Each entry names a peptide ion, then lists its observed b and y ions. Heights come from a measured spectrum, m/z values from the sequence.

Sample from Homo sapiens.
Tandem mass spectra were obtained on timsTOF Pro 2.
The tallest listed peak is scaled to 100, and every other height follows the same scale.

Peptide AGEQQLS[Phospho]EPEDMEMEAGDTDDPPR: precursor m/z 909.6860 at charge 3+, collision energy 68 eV
175.119	24	y1
258.108	29	b3
272.172	22	y2
369.224	100	y3
386.167	14	b4
484.251	23	y4
514.226	9	b5
599.278	17	y5
627.310	21	b6
700.326	23	y6
732.292	16	y13²⁺
815.353	14	y7
854.327	23	y15²⁺
872.374	47	y8
923.351	12	b8
943.412	22	y9
1072.454	7	y10
1149.446	12	b10
1171.445	16	y20²⁺
1203.495	7	y11
1264.473	17	b11
1332.537	12	y12
1524.556	13	b13

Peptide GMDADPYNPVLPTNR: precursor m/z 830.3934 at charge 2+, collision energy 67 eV
189.069	35	b2
289.162	33	y2
304.096	50	b3
390.210	4	y3
487.262	49	y4
490.160	22	b5
600.346	28	y5
699.415	26	y6
750.276	23	b7
796.468	100	y7
864.319	13	b8
910.510	30	y8
1060.440	21	b10
1073.574	9	y9
1170.627	58	y10
1173.525	17	b11
1270.577	17	b12
1285.654	16	y11
1471.718	10	y13

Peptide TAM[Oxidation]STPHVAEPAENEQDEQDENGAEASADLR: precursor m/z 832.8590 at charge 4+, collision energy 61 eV
288.203	26	y2
474.267	34	y4
521.237	72	b10²⁺
561.299	43	y5
632.336	35	y6
726.825	27	b14²⁺
761.379	43	y7
832.416	42	y8
889.437	75	y9
1003.480	39	y10
1041.439	73	b19²⁺
1041.467	100	b10
1132.523	40	y11
1209.557	50	b12

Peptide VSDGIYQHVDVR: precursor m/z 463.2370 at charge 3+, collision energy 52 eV
175.119	25	y1
274.187	100	y2
302.135	32	b3
359.156	41	b4
389.214	26	y3
488.283	13	y4
625.342	29	y5
753.400	14	y6
916.464	10	y7

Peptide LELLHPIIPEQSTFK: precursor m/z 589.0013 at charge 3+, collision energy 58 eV
243.134	89	b2
294.181	100	y2
356.218	42	b3
395.229	23	y3
465.295	33	b8²⁺
475.253	38	y8²⁺
482.261	31	y4
606.361	54	b5
610.320	43	y5
703.414	35	b6
739.362	25	y6
816.498	16	b7
836.415	84	y7
929.582	43	b8
949.499	36	y8
1062.583	17	y9
1155.677	6	b10
1159.636	6	y10

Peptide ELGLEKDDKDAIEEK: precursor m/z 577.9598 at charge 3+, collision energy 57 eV
276.155	40	y2
300.155	83	b3
405.198	87	y3
518.282	83	y4
589.319	40	y5
704.346	100	y6
832.441	92	y7
1062.495	78	y9
1190.590	77	y10

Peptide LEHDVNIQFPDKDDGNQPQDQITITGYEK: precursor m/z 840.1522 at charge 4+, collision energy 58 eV
243.134	24	b2
276.155	25	y2
354.669	29	b6²⁺
380.193	83	b3
406.213	26	y7²⁺
411.211	27	b7²⁺
439.219	21	y3
475.241	54	b8²⁺
495.220	75	b4
496.240	63	y4
526.785	22	y9²⁺
548.775	18	b9²⁺
584.298	22	y10²⁺
594.288	53	b5
597.288	100	y5
597.301	17	b10²⁺
696.854	59	y12²⁺
708.331	70	b6
710.372	79	y6
760.883	16	y13²⁺
776.376	18	b13²⁺
811.420	80	y7
821.415	39	b7
833.889	19	b14²⁺
862.400	15	b15²⁺
919.421	28	b16²⁺
924.504	32	y8
949.474	19	b8
961.442	21	y17²⁺
983.451	41	b17²⁺
1052.562	19	y9
1096.006	17	b19²⁺
1096.542	29	b9
1131.530	13	y20²⁺
1153.520	14	b20²⁺
1167.589	31	y10
1205.064	22	y21²⁺
1217.549	23	b21²⁺
1295.648	21	y11
1308.622	3	b11
1325.635	6	y23²⁺
1392.701	22	y12
1436.717	21	b12
1666.771	9	b14

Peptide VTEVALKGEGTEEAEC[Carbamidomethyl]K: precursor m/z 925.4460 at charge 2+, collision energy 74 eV
307.143	66	y2
330.166	100	b3
429.234	29	b4
436.186	38	y3
500.271	37	b5
507.223	27	y4
613.356	23	b6
636.266	30	y5
741.451	6	b7
798.472	6	b8
866.356	32	y7
923.378	24	y8
927.515	14	b9
984.536	5	b10
1052.420	5	y9
1109.442	39	y10
1214.626	9	b12
1237.536	31	y11
1343.669	33	b13
1350.621	32	y12
1421.658	26	y13
1520.726	25	y14
1543.749	11	b15
1649.769	18	y15

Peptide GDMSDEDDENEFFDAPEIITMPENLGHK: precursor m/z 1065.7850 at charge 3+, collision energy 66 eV
284.172	64	y2
568.320	93	y5
635.198	70	b6
697.363	100	y6
739.887	87	y13²⁺
794.416	29	y7
906.453	70	y16²⁺
925.456	44	y8
994.294	52	b9
1026.504	52	y9
1101.530	79	y19²⁺
1139.588	57	y10
1446.629	75	y25²⁺
1531.517	22	b13
1646.543	41	b14
1717.581	61	b15

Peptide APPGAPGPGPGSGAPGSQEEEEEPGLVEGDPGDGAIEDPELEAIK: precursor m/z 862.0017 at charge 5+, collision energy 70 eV
260.197	30	y2
266.150	29	b3
323.171	52	b4
331.234	45	y3
394.208	60	b5
400.232	27	y7²⁺
460.277	47	y4
491.261	29	b6
522.266	28	y9²⁺
548.283	53	b7
573.361	27	y5
578.808	32	y10²⁺
645.336	30	b8
702.357	47	b9
702.403	12	y6
777.388	46	y15²⁺
799.410	27	b10
799.456	80	y7
856.431	16	b11
914.483	26	y8
943.463	24	b12
977.468	12	y19²⁺
1000.485	47	b13
1043.526	81	y9
1071.522	100	b14
1111.047	10	y22²⁺
1156.610	19	y10
1225.596	19	b16
1227.647	11	y11
1284.668	8	y12
1312.628	17	b17
1399.695	20	y13
1440.687	23	b18
1456.717	11	y14
1553.769	19	y15
1569.710	20	y30²⁺
1569.729	4	b19
1698.772	9	b20
1725.781	7	y34²⁺
1854.860	9	y18
1956.857	4	b22